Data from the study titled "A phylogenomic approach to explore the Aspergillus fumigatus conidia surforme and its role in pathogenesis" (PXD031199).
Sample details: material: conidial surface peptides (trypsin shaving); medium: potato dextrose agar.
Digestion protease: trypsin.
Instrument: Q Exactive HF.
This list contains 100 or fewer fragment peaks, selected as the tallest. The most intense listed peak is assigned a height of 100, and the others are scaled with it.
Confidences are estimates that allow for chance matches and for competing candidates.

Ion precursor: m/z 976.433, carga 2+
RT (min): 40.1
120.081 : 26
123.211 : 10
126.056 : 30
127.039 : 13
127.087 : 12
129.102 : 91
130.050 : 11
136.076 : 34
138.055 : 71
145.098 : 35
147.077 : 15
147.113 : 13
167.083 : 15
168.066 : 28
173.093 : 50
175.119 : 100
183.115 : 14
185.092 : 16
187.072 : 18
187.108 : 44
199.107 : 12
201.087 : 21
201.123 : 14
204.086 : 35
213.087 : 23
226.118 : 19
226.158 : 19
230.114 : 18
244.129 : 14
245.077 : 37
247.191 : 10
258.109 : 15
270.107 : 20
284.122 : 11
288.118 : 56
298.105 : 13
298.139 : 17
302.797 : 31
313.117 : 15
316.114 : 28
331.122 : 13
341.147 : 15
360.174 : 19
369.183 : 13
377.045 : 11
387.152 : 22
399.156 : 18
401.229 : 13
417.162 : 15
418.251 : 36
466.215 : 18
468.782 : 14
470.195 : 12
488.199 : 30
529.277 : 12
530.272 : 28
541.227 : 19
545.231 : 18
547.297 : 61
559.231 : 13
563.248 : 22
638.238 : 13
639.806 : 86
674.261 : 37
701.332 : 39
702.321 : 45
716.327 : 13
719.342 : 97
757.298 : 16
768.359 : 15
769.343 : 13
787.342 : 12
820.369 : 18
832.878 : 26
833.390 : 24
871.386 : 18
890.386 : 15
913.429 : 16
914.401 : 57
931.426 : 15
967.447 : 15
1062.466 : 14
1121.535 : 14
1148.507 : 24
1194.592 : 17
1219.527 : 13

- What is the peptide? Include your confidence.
  * TADEAADLSFPDGDESRR (very high)

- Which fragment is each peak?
  120.081 -> Imm-F, 145.098 -> a2+, 173.093 -> b2+, 175.119 -> y1+, 183.115 -> internal LS-H2O, 185.092 -> internal PD-CO, 187.072 -> internal AD, 201.087 -> internal EA, 201.123 -> internal LS, 213.087 -> internal PD, 245.077 -> internal DE, 258.109 -> internal AAD, 270.107 -> b3-H2O+, 288.118 -> b3+, 298.105 -> internal ADE-H2O, 316.114 -> internal ADE, 387.152 -> internal ADEA, 399.156 -> b4-H2O+, 401.229 -> y3-NH3+, 417.162 -> b4+, 418.251 -> y3+, 470.195 -> b5-H2O+, 488.199 -> b5+, 529.277 -> y4-H2O+, 530.272 -> y4-NH3+, 541.227 -> b6-H2O+, 547.297 -> y4+, 559.231 -> b6+, 639.806 -> y11++, 674.261 -> b7+, 701.332 -> y6-H2O+, 702.321 -> y6-NH3+, 719.342 -> y6+, 768.359 -> y14++, 769.343 -> b8-H2O+, 787.342 -> b8+, 832.878 -> y15++, 890.386 -> y16++, 914.401 -> y8-NH3+, 931.426 -> y8+, 1148.507 -> y10-NH3+

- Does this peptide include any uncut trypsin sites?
  The peptide has 1, after R17.